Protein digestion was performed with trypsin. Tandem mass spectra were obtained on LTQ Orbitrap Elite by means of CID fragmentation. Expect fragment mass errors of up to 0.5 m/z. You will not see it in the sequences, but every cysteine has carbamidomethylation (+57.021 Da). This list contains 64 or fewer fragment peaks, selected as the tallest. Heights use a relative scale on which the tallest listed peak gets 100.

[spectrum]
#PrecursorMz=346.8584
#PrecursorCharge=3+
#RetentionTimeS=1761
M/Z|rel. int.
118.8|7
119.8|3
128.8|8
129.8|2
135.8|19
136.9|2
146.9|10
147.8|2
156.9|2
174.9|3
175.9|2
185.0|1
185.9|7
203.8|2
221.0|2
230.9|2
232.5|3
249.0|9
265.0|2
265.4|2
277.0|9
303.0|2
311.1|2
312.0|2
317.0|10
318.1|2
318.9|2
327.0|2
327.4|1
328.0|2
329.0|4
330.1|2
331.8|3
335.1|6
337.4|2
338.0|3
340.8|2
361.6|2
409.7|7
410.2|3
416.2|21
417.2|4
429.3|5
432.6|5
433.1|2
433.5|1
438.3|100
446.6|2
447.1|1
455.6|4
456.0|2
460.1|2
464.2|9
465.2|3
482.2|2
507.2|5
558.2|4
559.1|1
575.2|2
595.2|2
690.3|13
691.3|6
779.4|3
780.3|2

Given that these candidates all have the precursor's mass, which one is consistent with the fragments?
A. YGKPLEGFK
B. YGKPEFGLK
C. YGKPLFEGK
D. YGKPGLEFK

Answer: B

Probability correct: 0.99
Matched peaks: 135.8 = Imm-Y, 146.9 = y1, 232.5 = y4(2+), 317.0 = y3, 361.6 = b6(2+), 409.7 = y7(2+), 438.3 = y8(2+), 464.2 = y4, 465.2 = y4 isotope, 690.3 = y6, 691.3 = y6 isotope, 779.4 = b7